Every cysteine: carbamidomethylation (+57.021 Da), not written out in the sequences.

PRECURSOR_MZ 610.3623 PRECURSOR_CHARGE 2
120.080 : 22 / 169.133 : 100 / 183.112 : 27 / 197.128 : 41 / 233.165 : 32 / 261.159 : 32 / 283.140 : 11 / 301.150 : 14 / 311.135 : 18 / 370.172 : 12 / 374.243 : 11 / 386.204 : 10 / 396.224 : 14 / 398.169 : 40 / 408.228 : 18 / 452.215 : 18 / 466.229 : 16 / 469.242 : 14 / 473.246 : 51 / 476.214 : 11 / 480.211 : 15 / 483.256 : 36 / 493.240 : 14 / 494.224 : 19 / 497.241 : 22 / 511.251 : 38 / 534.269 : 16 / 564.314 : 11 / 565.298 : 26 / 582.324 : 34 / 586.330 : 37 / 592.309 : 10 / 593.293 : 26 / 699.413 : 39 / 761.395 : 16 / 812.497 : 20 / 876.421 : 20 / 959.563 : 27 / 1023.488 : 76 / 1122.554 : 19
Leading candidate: FLFILLGPSGR
Confidence: almost certain
Formula: C60H94N14O13; Theoretical neutral mass: 1218.7125 Da; Error: -2.0 ppm; Intensity explained: 28%; Bond coverage: 5 of 10; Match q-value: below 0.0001; Protein match: Electrogenic sodium bicarbonate cotransporter 4 (SLC4A5, Q9BY07); Residues: 343-353; Protein's organism: Homo sapiens
Peak labels: 473.246 (y5) | 699.413 (y7) | 586.330 (y6) | 233.165 (a2) | 261.159 (b2) | 959.563 (y9) | 120.080 (imm F) | 812.497 (y8) | 408.228 (b3) | 374.243 (internal LFI)

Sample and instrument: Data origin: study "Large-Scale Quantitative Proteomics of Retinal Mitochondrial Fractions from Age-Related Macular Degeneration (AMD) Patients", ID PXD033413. Species: Homo sapiens. The sample: material: retinal pigment epithelium, organelle-enriched fraction; clinical group: no AMD (Minnesota Grading System stage 1). Proteolytic enzyme: trypsin. Source instrument: Orbitrap Fusion Lumos.